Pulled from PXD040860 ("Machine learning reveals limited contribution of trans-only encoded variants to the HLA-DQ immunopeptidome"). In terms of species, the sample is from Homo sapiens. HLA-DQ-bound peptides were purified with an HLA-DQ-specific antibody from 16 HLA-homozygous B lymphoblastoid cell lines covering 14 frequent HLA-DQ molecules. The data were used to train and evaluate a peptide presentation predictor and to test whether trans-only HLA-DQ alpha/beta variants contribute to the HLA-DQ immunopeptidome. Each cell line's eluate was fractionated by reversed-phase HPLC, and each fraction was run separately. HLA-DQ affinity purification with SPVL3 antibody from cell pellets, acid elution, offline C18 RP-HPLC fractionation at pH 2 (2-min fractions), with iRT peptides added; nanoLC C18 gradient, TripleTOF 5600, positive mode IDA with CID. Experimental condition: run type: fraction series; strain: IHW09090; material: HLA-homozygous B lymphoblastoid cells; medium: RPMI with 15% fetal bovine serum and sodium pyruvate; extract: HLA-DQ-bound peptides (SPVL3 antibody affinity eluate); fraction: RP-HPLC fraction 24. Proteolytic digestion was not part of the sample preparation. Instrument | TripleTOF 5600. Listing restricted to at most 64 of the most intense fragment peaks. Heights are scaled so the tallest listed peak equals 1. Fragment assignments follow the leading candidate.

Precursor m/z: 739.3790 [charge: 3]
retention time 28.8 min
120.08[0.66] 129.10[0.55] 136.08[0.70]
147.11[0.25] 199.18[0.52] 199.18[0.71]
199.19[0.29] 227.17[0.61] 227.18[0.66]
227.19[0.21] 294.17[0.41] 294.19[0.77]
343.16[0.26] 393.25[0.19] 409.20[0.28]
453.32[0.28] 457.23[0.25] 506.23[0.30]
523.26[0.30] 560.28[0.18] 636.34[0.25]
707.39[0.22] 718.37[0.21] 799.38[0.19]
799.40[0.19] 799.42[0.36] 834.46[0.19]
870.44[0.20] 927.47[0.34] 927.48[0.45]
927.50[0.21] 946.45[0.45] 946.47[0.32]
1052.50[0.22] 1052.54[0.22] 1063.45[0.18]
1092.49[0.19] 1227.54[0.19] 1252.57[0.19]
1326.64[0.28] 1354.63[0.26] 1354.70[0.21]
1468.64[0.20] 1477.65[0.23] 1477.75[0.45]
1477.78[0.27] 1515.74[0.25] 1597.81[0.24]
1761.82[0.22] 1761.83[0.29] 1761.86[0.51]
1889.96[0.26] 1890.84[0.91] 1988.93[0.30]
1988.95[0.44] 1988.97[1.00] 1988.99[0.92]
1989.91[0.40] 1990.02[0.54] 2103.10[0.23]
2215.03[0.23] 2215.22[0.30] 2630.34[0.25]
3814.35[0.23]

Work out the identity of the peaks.
imm. F 120.08, y(1)-18 129.10, y(1) 147.11, a(2) 199.18, b(2) 227.17, y(2) 294.19, int VEN 343.16, y(3) 409.20, y(4)-17 506.23, y(4) 523.26, y(5) 636.34, y(6) 799.40, y(7) 870.44, y(8) 927.47, y(15) 1761.83, y(17) 1989.91

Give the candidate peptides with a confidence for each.
- LLVENMGRVNYGAYINDFK 0.99

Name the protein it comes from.
Beta-galactosidase (GLB1, P16278), residues 475 to 493.

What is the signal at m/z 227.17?
The signal at m/z 227.17 is annotated b(2): the first 2 residues (LL), charge 1+.

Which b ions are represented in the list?
b2.

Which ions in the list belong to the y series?
y1, y2, y3, y4, y5, y6, y7, y8, y15 and y17.